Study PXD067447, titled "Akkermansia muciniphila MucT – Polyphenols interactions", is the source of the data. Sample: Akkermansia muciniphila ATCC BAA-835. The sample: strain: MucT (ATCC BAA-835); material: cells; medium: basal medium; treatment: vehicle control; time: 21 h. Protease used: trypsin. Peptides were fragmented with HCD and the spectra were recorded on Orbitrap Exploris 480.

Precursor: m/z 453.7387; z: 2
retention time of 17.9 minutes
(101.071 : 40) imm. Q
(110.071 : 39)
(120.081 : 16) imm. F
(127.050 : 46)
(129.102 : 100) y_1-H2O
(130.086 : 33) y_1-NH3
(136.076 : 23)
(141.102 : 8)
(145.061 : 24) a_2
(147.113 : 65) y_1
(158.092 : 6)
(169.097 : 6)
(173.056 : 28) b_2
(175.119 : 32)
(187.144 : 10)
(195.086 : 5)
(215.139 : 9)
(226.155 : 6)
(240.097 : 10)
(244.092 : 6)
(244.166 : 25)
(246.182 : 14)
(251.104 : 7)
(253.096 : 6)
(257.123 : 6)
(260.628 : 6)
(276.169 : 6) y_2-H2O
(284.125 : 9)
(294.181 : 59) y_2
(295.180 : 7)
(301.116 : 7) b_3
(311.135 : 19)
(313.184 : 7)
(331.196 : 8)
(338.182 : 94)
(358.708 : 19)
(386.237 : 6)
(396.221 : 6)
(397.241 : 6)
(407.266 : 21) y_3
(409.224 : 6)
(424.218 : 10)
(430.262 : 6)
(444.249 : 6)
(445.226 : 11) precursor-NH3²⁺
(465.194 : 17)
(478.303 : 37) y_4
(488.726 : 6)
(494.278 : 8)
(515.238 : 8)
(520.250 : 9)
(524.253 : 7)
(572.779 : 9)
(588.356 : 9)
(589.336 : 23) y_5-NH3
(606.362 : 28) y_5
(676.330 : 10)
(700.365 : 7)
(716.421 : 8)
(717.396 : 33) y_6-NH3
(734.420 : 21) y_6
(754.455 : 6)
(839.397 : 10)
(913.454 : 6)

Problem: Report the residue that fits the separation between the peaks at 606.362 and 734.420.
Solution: It works out to 128.058, which fits glutamine (Q) (residue mass 128.059).

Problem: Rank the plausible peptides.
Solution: GDQQALFK
Assignment confidence: firm

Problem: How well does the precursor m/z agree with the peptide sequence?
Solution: m/z (calc) = 453.7376; error = +2.4 ppm.